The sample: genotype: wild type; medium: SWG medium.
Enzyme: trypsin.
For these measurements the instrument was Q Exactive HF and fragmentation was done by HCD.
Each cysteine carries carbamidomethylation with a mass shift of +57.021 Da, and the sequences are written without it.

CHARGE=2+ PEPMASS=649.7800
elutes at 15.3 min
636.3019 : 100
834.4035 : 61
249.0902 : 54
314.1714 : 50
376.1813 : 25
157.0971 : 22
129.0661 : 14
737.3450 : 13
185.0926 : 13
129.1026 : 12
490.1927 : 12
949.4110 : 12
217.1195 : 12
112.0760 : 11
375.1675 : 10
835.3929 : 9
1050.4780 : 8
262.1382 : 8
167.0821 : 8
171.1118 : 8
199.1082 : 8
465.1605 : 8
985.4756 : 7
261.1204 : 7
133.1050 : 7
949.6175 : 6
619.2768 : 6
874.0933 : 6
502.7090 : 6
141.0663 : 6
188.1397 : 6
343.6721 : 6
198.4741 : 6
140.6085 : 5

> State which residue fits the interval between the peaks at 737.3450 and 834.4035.
A residue mass of 97.0528, that of proline (P), matches the observed gap of 97.0585.

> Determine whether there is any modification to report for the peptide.
Yes. To be listed: oxidation on M1.

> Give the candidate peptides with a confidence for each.
M(+15.99)TTDPTPYNDK
Chance of being right: 90%

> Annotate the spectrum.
{"129.10": "y1-H2O", "171.11": "int(PT-CO)", "185.09": "b2-CH4SO", "199.11": "int(PT)", "249.09": "b2", "261.12": "int(PY)", "262.14": "y2", "375.17": "int(PYN)", "376.18": "y3", "465.16": "b4", "490.19": "int(PYND)", "619.28": "y5-NH3", "636.30": "y5", "737.35": "y6", "834.40": "y7", "949.41": "y8", "1050.48": "y9"}

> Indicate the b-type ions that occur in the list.
b2 and b4.

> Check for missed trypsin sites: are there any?
No site was missed.

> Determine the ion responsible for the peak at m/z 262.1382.
The ion observed at m/z 262.1382 is y2. It represents the last 2 residues (DK), charge 1+.

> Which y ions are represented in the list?
y2, y3, y5, y6, y7, y8 and y9.